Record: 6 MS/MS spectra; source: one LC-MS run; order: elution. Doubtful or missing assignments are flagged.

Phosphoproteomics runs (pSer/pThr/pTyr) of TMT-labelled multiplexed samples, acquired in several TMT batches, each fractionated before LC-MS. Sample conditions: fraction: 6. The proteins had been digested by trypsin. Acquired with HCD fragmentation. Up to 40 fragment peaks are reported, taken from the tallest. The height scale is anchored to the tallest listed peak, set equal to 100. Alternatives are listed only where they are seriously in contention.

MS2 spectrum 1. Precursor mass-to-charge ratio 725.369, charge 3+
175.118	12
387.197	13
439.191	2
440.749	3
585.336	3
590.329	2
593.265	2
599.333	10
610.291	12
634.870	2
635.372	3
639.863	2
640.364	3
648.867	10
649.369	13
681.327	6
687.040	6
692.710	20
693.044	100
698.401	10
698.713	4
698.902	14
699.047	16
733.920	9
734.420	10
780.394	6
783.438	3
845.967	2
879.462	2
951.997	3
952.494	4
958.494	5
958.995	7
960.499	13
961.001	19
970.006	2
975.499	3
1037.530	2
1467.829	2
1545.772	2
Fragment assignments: {"175.118": "y1 +R", "387.197": "y3 +PD", "599.333": "b11^2+", "648.867": "b12^2+ +V", "698.401": "b13^2+ +V", "733.920": "b14^2+ +A", "610.291": "y6-98", "681.327": "y7-98", "780.394": "y8-98", "879.462": "y9-98", "1037.530": "y11-98", "783.438": "b6-17", "440.749": "b7-17^2+", "590.329": "b11-18^2+", "639.863": "b12-18^2+", "692.710": "precursor-98^3+", "640.364": "b12-18^2+ isotope", "649.369": "b12^2+ isotope", "698.902": "b13^2+ isotope", "734.420": "b14^2+ isotope"}
Match: (+304.21)-ARPGGGPAAGTVVAPGS(+79.97)PDR (probable)
Mods: a TMTpro tag on the N-terminus and phosphorylation on S17

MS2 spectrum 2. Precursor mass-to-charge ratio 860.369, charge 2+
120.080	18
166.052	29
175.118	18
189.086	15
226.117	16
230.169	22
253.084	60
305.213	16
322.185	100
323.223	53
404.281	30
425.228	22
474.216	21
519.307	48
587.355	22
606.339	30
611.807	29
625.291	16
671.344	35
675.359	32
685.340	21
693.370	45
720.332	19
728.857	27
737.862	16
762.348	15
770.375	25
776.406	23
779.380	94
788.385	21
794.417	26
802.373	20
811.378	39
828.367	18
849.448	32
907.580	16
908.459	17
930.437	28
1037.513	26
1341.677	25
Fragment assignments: {"166.052": "y1 +M(+15.99)", "253.084": "y2 +S", "685.340": "b3 +(+304.21)-RGS(+79.97)", "189.086": "y2-64", "587.355": "b3-98", "849.448": "b5-98", "611.807": "b10-98^2+", "728.857": "b12-98^2+", "811.378": "precursor-98^2+", "828.367": "precursor-64^2+", "120.080": "immonium F", "305.213": "intact tag"}
Match: (+304.21)-RGS(+79.97)FDATGSGFSM(+15.99) (likely)

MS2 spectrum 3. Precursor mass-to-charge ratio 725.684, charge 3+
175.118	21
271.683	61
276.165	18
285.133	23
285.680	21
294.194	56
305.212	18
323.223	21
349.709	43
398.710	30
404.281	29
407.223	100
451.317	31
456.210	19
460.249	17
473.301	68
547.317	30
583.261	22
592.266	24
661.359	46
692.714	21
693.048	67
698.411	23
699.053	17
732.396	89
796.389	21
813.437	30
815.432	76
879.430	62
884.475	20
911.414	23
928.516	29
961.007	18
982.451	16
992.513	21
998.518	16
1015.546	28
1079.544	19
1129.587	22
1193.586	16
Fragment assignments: {"175.118": "y1 +R", "276.165": "y2 +T", "547.317": "y5 +GTL", "661.359": "y6 +N", "732.396": "y7 +A", "879.430": "y8 +M(+15.99)", "992.513": "y9 +L", "1079.544": "y10 +S", "1193.586": "y11 +N", "404.281": "b1 +(+304.21)-V", "796.389": "b4 +S(+79.97)PQ", "911.414": "b5 +D", "982.451": "b6 +A", "815.432": "y8-64", "928.516": "y9-64", "1015.546": "y10-64", "1129.587": "y11-64", "473.301": "b2-98", "698.411": "b4-98", "813.437": "b5-98", "884.475": "b6-98", "998.518": "b7-98", "305.212": "intact tag"}
Match: (+304.21)-VS(+79.97)PQDANSLM(+15.99)ANGTLTR (confident)
Mods: a TMTpro tag on the N-terminus, phosphorylation on S2 and oxidation on M10

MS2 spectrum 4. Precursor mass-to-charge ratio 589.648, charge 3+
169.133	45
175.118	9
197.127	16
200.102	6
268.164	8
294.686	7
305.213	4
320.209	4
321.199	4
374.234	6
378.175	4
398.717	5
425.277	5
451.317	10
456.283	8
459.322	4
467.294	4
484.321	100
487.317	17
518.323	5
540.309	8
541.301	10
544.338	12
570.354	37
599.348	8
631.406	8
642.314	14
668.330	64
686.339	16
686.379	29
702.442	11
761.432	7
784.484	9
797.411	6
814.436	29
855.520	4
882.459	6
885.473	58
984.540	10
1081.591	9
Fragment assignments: no assignments
Match: none found

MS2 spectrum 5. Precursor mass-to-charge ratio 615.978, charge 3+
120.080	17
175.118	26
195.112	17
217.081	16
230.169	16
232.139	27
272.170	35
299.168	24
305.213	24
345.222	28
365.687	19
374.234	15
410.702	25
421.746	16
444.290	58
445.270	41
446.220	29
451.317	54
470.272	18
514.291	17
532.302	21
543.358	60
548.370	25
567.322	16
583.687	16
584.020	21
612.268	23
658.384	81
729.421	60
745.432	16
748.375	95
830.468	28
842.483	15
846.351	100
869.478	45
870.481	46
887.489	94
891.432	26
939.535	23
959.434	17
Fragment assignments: {"175.118": "y1 +R", "232.139": "y2 +G", "345.222": "y3 +L", "444.290": "y4 +V", "543.358": "y5 +V", "658.384": "y6 +D", "729.421": "y7 +A", "830.468": "y8 +T", "887.489": "y9 +G", "846.351": "b5", "959.434": "b6 +L", "869.478": "y9-18", "445.270": "b2-98", "532.302": "b3-98", "612.268": "b3-18", "748.375": "b5-98", "217.081": "int(TD)", "305.213": "intact tag", "870.481": "y9-18 isotope"}
Match: (+304.21)-S(+79.97)ASTDLGTADVVLGR (probable)
Mods: a TMTpro tag on the N-terminus and phosphorylation on S1

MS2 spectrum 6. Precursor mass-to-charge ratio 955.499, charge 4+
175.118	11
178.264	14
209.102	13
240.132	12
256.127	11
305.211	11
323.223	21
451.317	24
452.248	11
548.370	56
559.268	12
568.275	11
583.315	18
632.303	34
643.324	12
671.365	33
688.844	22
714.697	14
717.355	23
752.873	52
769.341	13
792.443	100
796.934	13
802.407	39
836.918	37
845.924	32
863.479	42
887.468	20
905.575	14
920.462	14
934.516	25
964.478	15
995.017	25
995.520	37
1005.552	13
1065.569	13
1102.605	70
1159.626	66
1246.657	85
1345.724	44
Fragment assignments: {"175.118": "y1 +R", "792.443": "y7", "863.479": "y8 +A", "934.516": "y9 +A", "1005.552": "y10 +A", "1102.605": "y11 +P", "1159.626": "y12 +G", "1246.657": "y13 +S", "1345.724": "y14 +V", "568.275": "b8^2+", "632.303": "b9^2+ +Q", "688.844": "b10^2+ +L", "717.355": "b11^2+ +G", "752.873": "b12^2+ +A", "802.407": "b13^2+ +V", "845.924": "b14^2+ +S", "559.268": "b8-18^2+", "583.315": "b9-98^2+", "796.934": "b14-98^2+", "836.918": "b14-18^2+", "964.478": "b17-18^2+", "240.132": "int(PAA)", "256.127": "int(PAS)", "305.211": "intact tag"}
Match: (+304.21)-AHSS(+79.97)PASLQLGAVSPGTLTASGVVSGPAAAPAAQHLR (possible) or (+304.21)-AHS(+79.97)SPASLQLGAVSPGTLTASGVVSGPAAAPAAQHLR (unlikely)